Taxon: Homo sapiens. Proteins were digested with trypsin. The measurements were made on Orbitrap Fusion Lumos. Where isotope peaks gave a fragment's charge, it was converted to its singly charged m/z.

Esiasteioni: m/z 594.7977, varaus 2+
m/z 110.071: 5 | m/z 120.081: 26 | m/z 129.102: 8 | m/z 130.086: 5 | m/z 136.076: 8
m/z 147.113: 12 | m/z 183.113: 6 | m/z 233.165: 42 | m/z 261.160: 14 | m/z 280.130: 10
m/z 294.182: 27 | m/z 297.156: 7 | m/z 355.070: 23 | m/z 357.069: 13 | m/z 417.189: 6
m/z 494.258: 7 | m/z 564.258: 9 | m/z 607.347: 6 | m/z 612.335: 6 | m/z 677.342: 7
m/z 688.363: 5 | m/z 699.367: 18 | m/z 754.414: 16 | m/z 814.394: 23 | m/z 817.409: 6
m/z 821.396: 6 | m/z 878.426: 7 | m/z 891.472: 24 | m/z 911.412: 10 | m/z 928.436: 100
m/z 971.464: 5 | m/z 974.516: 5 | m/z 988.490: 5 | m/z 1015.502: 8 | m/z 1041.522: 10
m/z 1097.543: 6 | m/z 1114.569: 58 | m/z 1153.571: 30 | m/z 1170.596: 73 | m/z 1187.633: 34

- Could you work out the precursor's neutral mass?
  In daltons, 1187.581, from (m/z − 1.00728) × 2.

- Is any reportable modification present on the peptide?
  Yes: a heavy SILAC label on R10.

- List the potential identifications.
  * FLNDSEQVAR(+10) (99%)

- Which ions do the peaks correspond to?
  imm. F 120.081; a_2 233.165; b_2 261.160; y_5 612.335; y_6 699.367; y_7 814.394; y_8-NH3 911.412; y_8 928.436; y_9 1041.522

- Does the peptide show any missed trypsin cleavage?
  Count: 0.

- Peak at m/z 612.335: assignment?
  m/z 612.335 corresponds to y_5, i.e. the last 5 residues (EQVAR), charge 1+.

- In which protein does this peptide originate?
  Transmembrane and ubiquitin-like domain-containing protein 1 (TMUB1, Q9BVT8), residues 109 to 118.